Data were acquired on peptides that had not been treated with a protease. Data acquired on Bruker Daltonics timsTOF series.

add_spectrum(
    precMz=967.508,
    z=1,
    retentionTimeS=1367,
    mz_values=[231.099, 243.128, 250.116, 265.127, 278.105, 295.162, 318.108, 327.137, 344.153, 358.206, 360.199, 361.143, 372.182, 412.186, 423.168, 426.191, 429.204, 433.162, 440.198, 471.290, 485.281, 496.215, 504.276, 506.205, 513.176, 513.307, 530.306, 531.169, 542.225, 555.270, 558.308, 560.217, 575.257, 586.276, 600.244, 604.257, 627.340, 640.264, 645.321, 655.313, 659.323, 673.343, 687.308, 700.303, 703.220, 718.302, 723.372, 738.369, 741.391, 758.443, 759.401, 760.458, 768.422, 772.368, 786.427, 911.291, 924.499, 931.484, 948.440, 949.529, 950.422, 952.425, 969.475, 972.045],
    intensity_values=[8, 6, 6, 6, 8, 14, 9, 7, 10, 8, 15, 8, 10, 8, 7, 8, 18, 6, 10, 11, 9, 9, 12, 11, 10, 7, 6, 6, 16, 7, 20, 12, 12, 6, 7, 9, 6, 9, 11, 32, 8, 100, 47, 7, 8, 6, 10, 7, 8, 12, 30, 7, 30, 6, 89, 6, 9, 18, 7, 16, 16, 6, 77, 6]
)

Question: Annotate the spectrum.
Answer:
295.162 y2
358.206 b4
471.290 b5
558.308 b6
673.343 b7
738.369 y7
758.443 a8
768.422 b8-H2O
786.427 b8

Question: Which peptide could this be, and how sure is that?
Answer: KTAGLSDLY
ID confidence: very strong
Other candidates: none in contention

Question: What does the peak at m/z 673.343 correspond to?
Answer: Ion: b7. m/z: 673.343. Corresponds to the first 7 residues (KTAGLSD), charge 1+.

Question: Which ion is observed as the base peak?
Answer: m/z 673.343 = b7; the first 7 residues (KTAGLSD), charge 1+.

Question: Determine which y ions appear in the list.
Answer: y2 and y7.

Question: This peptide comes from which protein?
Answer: Tumor susceptibility gene 101 protein (TSG101, Q99816), residues 382 to 390.